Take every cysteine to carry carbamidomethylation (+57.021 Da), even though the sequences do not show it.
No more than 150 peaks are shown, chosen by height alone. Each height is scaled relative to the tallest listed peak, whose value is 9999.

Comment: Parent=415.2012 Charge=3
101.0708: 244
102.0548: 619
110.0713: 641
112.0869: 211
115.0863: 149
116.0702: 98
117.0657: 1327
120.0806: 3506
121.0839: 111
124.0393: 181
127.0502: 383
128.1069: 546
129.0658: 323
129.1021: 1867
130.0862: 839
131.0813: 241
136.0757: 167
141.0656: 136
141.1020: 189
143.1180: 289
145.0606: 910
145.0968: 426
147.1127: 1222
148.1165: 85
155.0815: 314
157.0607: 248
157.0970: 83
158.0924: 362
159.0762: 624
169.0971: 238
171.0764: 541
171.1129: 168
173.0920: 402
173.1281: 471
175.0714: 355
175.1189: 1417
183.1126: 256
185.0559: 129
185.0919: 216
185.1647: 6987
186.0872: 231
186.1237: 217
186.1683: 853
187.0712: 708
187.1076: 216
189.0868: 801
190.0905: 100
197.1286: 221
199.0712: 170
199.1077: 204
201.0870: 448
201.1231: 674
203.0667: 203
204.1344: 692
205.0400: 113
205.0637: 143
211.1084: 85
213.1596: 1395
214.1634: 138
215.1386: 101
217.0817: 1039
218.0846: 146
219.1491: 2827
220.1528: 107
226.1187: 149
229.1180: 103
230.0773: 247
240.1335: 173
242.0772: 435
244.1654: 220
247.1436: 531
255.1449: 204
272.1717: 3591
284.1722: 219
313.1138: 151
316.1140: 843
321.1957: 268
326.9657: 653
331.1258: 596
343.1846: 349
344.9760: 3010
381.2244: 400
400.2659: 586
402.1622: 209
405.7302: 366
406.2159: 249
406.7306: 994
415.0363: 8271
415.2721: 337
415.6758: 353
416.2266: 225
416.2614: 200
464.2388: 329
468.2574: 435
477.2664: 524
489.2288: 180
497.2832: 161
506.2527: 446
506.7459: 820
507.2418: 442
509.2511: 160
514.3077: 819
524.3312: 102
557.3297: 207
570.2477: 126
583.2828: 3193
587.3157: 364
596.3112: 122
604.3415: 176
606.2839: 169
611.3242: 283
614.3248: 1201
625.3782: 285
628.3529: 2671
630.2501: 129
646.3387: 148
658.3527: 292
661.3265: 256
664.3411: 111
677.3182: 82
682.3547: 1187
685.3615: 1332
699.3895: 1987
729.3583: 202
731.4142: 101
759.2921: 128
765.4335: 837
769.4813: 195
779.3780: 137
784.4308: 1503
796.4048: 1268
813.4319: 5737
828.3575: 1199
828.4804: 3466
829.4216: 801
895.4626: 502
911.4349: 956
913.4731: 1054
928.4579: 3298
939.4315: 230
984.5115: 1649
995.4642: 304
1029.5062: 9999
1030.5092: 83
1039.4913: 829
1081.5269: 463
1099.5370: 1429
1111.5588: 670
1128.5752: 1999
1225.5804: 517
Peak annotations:
147.1127	y1+ +K
204.1344	y2+ +G
477.2664	y5+ +SSV
614.3248	y6+ +H
685.3615	y7+ +A
343.1846	y7++
784.4308	y8+ +V
913.4731	y9+ +E
984.5115	y10+ +A
1099.5370	y11+ +D
145.0606	b2+ +GS
331.1258	b4+ +DA
129.1021	y1-H2O+
130.0862	y1-NH3+
186.1237	y2-H2O+
187.1076	y2-NH3+
596.3112	y6-H2O+
895.4626	y9-H2O+
1081.5269	y11-H2O+
127.0502	b2-H2O+
242.0772	b3-H2O+
313.1138	b4-H2O+
117.0657	a2+
102.0548	imm E
110.0713	imm H
148.1165	y1+ isotope
Best hit: GSDAEVAHSSVGK, secure
Modified residues: none
Monoisotopic mass: 1242.5840 Da
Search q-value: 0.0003

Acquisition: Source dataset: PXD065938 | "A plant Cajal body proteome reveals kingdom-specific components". The sample was taken from Nicotiana benthamiana. Conditions of this sample: material: leaf nuclear fractions and isolated Cajal bodies; extract: fluorescence-activated sorted nuclei and particles, crosslink reversed; method: label-free, Orbitrap Exploris 480, top20 HCD; pooled peak list. The protease used was trypsin. These are deconvoluted peaks, so an ion of higher charge, the precursor included, can appear at its 1+ m/z.